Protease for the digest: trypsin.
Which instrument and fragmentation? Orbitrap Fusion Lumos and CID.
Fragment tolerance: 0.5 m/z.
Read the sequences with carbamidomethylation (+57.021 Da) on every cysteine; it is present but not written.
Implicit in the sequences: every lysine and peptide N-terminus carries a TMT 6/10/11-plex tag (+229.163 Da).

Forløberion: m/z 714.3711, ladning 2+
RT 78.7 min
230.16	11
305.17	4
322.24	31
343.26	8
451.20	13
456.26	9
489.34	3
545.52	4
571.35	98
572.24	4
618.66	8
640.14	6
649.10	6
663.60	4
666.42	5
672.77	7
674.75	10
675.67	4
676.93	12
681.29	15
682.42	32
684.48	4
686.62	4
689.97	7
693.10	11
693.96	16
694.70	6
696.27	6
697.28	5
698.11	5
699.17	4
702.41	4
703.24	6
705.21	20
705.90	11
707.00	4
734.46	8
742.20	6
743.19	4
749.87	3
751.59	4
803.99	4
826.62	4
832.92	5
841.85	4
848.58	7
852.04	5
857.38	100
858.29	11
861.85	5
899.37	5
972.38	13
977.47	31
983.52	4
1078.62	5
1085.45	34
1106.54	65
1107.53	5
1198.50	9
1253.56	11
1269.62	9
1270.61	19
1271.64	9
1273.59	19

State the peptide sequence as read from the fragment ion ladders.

Charge 2+ and m/z 714.3711 put the neutral mass of the precursor at 1426.728 Da.

We read the y series from the C-terminus, starting from water plus a proton (19.018):
y2 322.24: +303.22 = a gap that may be F + R, or M(+15.99) + R (this step gives no order)
y3 451.20: +128.96 = E
y 857.38: +406.18 = a stretch that the mass alone does not identify
y 972.38: +115.00 = D
y 1085.45: +113.07 = L/I
Between the last y ion and the whole peptide (MH+): 342.28 = L/I with the terminal +229.16

Beginning at a proton (1.007), read the b ions from the N-terminus:
b1 343.26: +342.25 = L/I with the terminal +229.16
b2 456.26: +113.00 = L/I
b3 571.35: +115.09 = D
b4 734.46: +163.11 = Y
b5 848.58: +114.12 = N
b6 977.47: +128.89 = E
b7 1106.54: +129.07 = E
b8 1253.56: +147.02 = F
Gap from the last b ion to MH+ - H2O: 156.16 = R

The spectrum is assigned to IIDYNEEFR, calculated mass 1426.730 Da. The masses do not tell L from I, so that choice is not read from the ladders.

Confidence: confident, 99%
Explained peaks:
mz,ion
305.17,y2-NH3
322.24,y2
343.26,b1
451.20,y3
456.26,b2
571.35,b3
572.24,b3 iso1
705.21,precursor-H2O++
734.46,b4
848.58,b5
857.38,y6
858.29,y6 iso1
972.38,y7
977.47,b6
1078.62,a7
1085.45,y8
1106.54,b7
1107.53,b7 iso1
1253.56,b8